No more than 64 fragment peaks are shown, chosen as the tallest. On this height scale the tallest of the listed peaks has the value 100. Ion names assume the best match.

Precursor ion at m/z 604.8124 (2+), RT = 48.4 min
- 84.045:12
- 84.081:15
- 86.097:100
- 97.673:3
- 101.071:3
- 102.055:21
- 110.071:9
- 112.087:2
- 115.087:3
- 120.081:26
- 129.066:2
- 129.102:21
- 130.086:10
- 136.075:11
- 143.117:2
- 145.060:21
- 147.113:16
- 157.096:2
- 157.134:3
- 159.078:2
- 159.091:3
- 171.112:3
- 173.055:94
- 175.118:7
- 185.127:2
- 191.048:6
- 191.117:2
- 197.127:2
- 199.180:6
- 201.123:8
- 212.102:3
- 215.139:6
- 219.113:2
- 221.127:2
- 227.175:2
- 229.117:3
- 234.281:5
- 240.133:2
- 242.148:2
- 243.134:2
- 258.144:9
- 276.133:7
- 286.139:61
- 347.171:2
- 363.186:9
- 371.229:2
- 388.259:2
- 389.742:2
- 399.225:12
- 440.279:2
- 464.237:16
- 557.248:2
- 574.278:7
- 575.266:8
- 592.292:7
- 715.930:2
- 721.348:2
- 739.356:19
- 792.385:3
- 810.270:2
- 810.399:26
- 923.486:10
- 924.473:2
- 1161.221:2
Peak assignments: y(1) (147.113), y(3) (363.186), y(4) (464.237), y(5) (592.292), y(6) (739.356), y(7) (810.399), y(8) (923.486), b(1) (173.055), b(2) (286.139), b(3) (399.225), y(1)-H2O (129.102), y(1)-NH3 (130.086), y(5)-H2O (574.278), y(5)-NH3 (575.266), y(6)-H2O (721.348), y(7)-H2O (792.385), a(1) (145.060), a(2) (258.144), a(3) (371.229), int(LA-CO) (157.134), int(LA) (185.127), int(AF-CO) (191.117), int(LL-CO) (199.180), int(AF) (219.113), int(LL) (227.175), int(FQ) (276.133), int(AFQ) (347.171), E-H2O immonium (84.045), K-NH3 immonium (84.081), L/I immonium (86.097), Q immonium (101.071), E immonium (102.055), F immonium (120.081)
Possible identities: {"(carb)-ELLAFQTSEK": "almost certain, 99%"}
PTMs: carbamylation on the N-terminus
Calculated monoisotopic mass: 1207.6085 Da
Precursor mass error: +1.5 ppm
Explained intensity: 84%
Bond coverage: 8 of 9
Neutral mass: 1207.610 Da
Stretches of unproven order: S8-E9

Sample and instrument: Organism: Homo sapiens. The sample: material: lung tissue; clinical group: lung squamous cell carcinoma tumor; method: label-free LC-MS/MS, Q Exactive, basic reversed-phase fractionation; fraction: bRPLC fraction 11. Proteolytic enzyme: trypsin. Fragmented using HCD.